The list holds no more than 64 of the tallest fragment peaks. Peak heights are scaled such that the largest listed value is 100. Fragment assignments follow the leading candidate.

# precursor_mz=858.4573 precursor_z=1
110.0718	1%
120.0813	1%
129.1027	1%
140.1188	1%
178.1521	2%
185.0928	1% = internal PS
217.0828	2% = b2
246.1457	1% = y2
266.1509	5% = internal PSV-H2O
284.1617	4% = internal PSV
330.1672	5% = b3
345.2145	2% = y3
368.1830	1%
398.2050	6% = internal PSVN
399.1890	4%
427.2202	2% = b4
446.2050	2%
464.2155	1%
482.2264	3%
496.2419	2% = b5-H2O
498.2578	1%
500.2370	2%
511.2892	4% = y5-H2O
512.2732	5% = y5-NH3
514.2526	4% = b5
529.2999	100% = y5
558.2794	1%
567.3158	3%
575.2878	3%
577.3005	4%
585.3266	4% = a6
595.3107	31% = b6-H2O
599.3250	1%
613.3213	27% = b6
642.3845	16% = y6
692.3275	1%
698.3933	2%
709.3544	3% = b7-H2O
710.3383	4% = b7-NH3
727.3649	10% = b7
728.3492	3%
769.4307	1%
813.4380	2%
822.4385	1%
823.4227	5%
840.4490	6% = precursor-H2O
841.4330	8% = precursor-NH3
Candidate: SELPSVNI
Conf.: near certain
PTMs: none; Error: +0.7 ppm; Explained intensity: 84%; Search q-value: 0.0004; From protein: Protein MMS22-like (MMS22L, Q6ZRQ5); Taxon: Homo sapiens; Observed mass: 857.450 Da; Stretches of unproven order: S1-E2

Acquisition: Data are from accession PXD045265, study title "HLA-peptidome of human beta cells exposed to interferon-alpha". Sample origin: Homo sapiens. Protease treatment was omitted before the peptides were measured. The measurements were made on Q Exactive HF.